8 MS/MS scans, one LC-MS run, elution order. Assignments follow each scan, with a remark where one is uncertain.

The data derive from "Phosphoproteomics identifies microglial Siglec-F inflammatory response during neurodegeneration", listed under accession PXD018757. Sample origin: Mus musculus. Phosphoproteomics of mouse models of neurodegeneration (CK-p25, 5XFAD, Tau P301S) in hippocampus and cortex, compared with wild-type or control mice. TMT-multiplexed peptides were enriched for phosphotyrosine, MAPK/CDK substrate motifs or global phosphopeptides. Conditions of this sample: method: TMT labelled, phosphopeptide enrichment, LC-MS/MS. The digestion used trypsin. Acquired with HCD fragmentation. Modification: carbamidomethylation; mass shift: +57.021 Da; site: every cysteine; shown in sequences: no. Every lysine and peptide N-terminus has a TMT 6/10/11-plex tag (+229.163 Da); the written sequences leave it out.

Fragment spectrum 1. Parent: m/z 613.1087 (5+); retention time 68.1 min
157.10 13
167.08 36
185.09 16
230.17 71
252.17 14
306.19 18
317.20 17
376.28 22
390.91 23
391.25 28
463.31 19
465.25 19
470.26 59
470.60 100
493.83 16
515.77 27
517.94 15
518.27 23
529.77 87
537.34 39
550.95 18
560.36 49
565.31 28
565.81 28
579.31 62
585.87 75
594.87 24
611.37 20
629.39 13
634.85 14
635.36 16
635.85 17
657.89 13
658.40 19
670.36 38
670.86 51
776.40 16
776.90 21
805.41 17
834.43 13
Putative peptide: SPERTEEVLS[Phospho]PDGSPSKS[Phospho]PSK
Estimated probability: 95%
Also possible: n/a
Annotation:
ion	m/z
b7²⁺	529.77
y7-H3PO4²⁺	585.87
cleaved tag	230.17
b8²⁺	579.31
b10-H3PO4²⁺ 13C	670.86
y3	560.36
y6-H3PO4²⁺	537.34
b10-H3PO4²⁺	670.36
int(SP-H2O)	167.08
y1	376.28
b12-H3PO4²⁺ 13C	776.90
y2	463.31
b6²⁺	465.25
y9-H3PO4²⁺ 13C	658.40
b9²⁺	635.85
b1	317.20
int(SP)	185.09
y5-H3PO4²⁺	493.83
y7²⁺ 13C	635.36
b12-H3PO4²⁺	776.40
y7²⁺	634.85
y4-H3PO4	629.39
y9-H3PO4²⁺	657.89
int(SP-CO)	157.10

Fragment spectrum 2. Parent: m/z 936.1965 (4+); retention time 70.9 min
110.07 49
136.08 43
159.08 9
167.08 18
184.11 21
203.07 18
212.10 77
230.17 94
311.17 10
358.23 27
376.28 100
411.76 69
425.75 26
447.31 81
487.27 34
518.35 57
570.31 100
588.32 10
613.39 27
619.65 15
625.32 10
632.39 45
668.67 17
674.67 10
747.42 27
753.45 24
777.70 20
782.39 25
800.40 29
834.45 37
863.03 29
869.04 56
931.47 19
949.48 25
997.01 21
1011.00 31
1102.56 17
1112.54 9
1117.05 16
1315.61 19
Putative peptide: QETPDHPKEGAS[Phospho]SSEPNVSDYNSDNAAK
Estimated probability: 25%
Also possible: QETPDHPKEGASS[Phospho]SEPNVSDYNSDNAAK (25%); QETPDHPKEGASSS[Phospho]EPNVSDYNSDNAAK (20%); QET[Phospho]PDHPKEGASSSEPNVSDYNSDNAAK (10%)
The doubt is over which residue is modified.
Annotation (best match):
ion	m/z
b3-H2O	570.31
y1	376.28
cleaved tag	230.17
y2	447.31
int(PN)	212.10
y3	518.35
immonium H	110.07
y4	632.39
immonium Y	136.08
y6	834.45
b2	487.27
b15-H3PO4²⁺	1011.00
b5	800.40
y5	747.42
b1	358.23
b5-H2O	782.39
int(PN-CO)	184.11
y7-NH3	931.47
int(SD)	203.07
b3	588.32
int(PNV)	311.17

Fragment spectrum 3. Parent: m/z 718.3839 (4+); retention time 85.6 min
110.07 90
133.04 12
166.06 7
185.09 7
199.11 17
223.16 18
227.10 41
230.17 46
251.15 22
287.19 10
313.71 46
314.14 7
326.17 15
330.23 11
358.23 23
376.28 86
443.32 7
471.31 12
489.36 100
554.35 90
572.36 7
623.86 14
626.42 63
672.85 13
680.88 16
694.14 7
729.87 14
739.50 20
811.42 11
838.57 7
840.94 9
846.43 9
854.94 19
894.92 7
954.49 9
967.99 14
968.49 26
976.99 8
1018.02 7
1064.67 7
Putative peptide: GAITPPRSS[Phospho]PANTCSPEVIHLK
Estimated probability: 65%
Also possible: GAIT[Phospho]PPRSSPANTCSPEVIHLK (20%); GAITPPRS[Phospho]SPANTCSPEVIHLK (15%)
The doubt is over which residue is modified.
Annotation (best match):
ion	m/z
y2	489.36
b4-H2O	554.35
immonium H	110.07
y1	376.28
y3	626.42
cleaved tag	230.17
y3²⁺	313.71
int(PE)	227.10
b17-H3PO4²⁺ 13C	968.49
b2	358.23
int(IH)	251.15
y4	739.50
b15-H3PO4²⁺	854.94
int(IH-CO)	223.16
int(TP)	199.11
b12-H3PO4²⁺	680.88
int(PEV)	326.17
b12²⁺	729.87
b17-H3PO4²⁺	967.99
b11-H3PO4²⁺	623.86
b11²⁺	672.85
b3	471.31
immonium C(cam)	133.04
a2	330.23
b14-H3PO4²⁺	811.42
b1	287.19
a3	443.32
b4	572.36
b15-H2O²⁺	894.92
y7	1064.67
int(SPE)	314.14
y5	838.57
int(SP)	185.09

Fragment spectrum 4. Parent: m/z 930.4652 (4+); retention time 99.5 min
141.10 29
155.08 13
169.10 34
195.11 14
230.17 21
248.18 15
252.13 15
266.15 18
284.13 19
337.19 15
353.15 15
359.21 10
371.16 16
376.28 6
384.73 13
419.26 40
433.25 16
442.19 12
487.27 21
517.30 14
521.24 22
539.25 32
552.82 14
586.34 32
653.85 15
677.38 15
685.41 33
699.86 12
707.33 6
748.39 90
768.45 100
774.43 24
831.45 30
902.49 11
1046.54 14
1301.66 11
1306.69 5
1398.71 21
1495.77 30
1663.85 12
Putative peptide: EQVVT[Phospho]PPAASDIPADSPAPAPPGPTGSAGPPGPPGPR
Estimated probability: 90%
Also possible: n/a
Annotation:
ion	m/z
b5-H3PO4	768.45
y17²⁺	748.39
int(PA)	169.10
b4	685.41
int(PPAASD)	539.25
b3	586.34
y9	831.45
y17	1495.77
int(PA-CO)	141.10
y8	774.43
y16	1398.71
cleaved tag	230.17
b2	487.27
int(PAD)	284.13
int(PPA)	266.15
int(PADS)	371.16
y7	677.38
int(PPAA)	337.19
int(PPG)	252.13
y12	1046.54
int(PP)	195.11
int(PG)	155.08
y19	1663.85
y16²⁺	699.86
int(PAASD)	442.19
y10	902.49
y15	1301.66
b1	359.21
b11-H3PO4	1306.69

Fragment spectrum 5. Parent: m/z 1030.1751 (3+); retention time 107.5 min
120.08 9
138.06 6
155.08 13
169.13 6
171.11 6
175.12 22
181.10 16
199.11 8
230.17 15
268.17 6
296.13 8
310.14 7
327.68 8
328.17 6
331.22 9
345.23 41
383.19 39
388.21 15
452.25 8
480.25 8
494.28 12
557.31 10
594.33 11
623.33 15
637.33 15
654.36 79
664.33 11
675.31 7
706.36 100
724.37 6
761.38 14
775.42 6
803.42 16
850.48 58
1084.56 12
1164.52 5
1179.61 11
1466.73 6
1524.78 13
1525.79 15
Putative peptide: TYETPPPS[Phospho]PGLDPTFSNQPVPPDAVR
Estimated probability: 60%
Also possible: TYET[Phospho]PPPSPGLDPTFSNQPVPPDAVR (30%)
The doubt is over which residue is modified.
Annotation (best match):
ion	m/z
b4-H2O	706.36
y6	654.36
y8	850.48
y3	345.23
int(PGLD)	383.19
y1	175.12
b5-H2O	803.42
int(TP-H2O)	181.10
y14 13C	1525.79
cleaved tag	230.17
y6-NH3	637.33
b3	623.33
y14	1524.78
int(PG)	155.08
b2	494.28
b8-H3PO4	1084.56
y11	1179.61
y5	557.31
b1	331.22
immonium F	120.08
y6²⁺	327.68
int(TP)	199.11
int(PGLDP)	480.25
int(PPD)	310.14
int(PTFSNQ)	675.31
int(GL)	171.11
b4	724.37
int(PGL)	268.17
b12-H3PO4	1466.73
b8-H2O	1164.52

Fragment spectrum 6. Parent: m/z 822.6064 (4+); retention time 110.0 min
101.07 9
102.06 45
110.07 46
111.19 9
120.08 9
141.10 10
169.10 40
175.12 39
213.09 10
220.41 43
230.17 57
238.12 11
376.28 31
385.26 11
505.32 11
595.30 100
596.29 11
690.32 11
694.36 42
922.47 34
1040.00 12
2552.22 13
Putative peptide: YSDVEVPASVTGHSFASDGDS[Phospho]GTCS[Phospho]PLR
Estimated probability: 25%
Also possible: YSDVEVPASVTGHSFASDGDSGT[Phospho]CS[Phospho]PLR (10%); YSDVEVPASVTGHSFASDGDS[Phospho]GT[Phospho]CSPLR (5%)
The doubt is over which residue is modified.
Annotation (best match):
ion	m/z
b3	595.30
cleaved tag	230.17
immonium H	110.07
immonium E	102.06
b4	694.36
int(PA)	169.10
y1	175.12
b6	922.47
b18²⁺	1040.00
y3	385.26
int(PA-CO)	141.10
immonium F	120.08

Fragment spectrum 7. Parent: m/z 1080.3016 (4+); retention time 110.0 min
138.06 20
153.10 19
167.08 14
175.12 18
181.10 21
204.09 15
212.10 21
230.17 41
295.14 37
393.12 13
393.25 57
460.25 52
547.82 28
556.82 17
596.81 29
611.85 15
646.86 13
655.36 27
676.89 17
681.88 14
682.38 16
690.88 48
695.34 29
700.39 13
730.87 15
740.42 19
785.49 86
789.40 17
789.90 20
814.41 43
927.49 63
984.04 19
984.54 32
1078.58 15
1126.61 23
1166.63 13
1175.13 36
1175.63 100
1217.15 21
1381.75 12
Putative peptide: EKS[Phospho]PPDQSAVPNT[Phospho]PPSTPVKLEEDLPQEPTSR
Estimated probability: 85%
Also possible: n/a
Annotation:
ion	m/z
y19²⁺ 13C	1175.63
b3-H3PO4	785.49
y8	927.49
b3-H3PO4²⁺	393.25
y4	460.25
b9-H3PO4²⁺	690.88
y7	814.41
cleaved tag	230.17
y19²⁺	1175.13
y15²⁺ 13C	984.54
b6²⁺	596.81
b8-H2O²⁺	695.34
b6-H3PO4²⁺	547.82
b8-H3PO4²⁺	655.36
y18²⁺	1126.61
int(PN)	212.10
b10²⁺ 13C	789.90
b10-H3PO4²⁺	740.42
y15²⁺	984.04
y1	175.12
b10²⁺	789.40
b7-H3PO4²⁺	611.85
b9-H2O²⁺	730.87
y19-NH3²⁺	1166.63
int(PNT[Phospho])	393.12

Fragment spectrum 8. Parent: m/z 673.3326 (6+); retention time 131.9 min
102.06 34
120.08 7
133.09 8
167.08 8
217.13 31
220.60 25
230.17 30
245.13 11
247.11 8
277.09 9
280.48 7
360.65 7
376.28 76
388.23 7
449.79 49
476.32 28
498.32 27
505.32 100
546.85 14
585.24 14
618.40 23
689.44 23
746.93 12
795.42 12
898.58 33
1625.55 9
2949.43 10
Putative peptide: KLES[Phospho]PPPSTNPFLEDETT[Phospho]PEM[Oxidation]EELALEK
Estimated probability: 70%
Also possible: KLES[Phospho]PPPSTNPFLEDET[Phospho]TPEM[Oxidation]EELALEK (20%)
The doubt is over which residue is modified.
Annotation (best match):
ion	m/z
y2	505.32
y1	376.28
b4-H3PO4²⁺	449.79
immonium E	102.06
b4-H3PO4	898.58
int(PF-CO)	217.13
cleaved tag	230.17
b5-H3PO4²⁺	498.32
y4	689.44
y3	618.40
b6-H3PO4²⁺	546.85
b10²⁺	795.42
int(PF)	245.13
int(EM[Oxidation])	277.09
immonium F	120.08